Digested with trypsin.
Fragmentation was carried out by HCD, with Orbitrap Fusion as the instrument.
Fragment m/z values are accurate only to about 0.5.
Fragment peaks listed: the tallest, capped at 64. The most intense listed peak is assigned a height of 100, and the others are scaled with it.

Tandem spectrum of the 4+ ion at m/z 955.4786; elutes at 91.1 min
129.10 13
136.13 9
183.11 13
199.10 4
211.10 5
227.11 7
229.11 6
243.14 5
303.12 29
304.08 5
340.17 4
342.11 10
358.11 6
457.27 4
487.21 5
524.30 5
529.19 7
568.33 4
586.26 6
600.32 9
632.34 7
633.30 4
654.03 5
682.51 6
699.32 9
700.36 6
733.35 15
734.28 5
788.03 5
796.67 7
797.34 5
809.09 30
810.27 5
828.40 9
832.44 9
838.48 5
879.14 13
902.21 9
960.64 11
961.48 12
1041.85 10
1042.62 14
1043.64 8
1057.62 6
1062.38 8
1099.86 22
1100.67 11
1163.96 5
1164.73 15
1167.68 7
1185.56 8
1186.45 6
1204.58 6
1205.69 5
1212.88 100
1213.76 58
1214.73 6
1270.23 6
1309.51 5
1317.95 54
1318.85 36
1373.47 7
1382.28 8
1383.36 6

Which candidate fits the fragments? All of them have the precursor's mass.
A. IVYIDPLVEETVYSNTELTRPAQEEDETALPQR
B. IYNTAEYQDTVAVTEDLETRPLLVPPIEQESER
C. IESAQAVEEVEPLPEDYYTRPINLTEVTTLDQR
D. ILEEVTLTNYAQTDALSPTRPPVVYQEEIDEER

C, sequence IESAQAVEEVEPLPEDYYTRPINLTEVTTLDQR.

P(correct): 0.99
Annotated peaks: imm(Y) at 136.13 | b2 at 243.14 | y2 at 303.12 | b5 at 529.19 | b6 at 600.32 | y5 at 632.34 | b7 at 699.32 | y6 at 733.35 | y6 isotope at 734.28 | y20+++ at 809.09 | b8 at 828.40 | y7 at 832.44 | y15++ or y22+++ at 879.14 | y16++ at 960.64 | y8 at 961.48 | y17++ at 1041.85 | y18++ at 1099.86 | b11 at 1185.56 | b11 isotope at 1186.45 | y20++ at 1212.88 | y22++ at 1317.95 | y23++ at 1382.28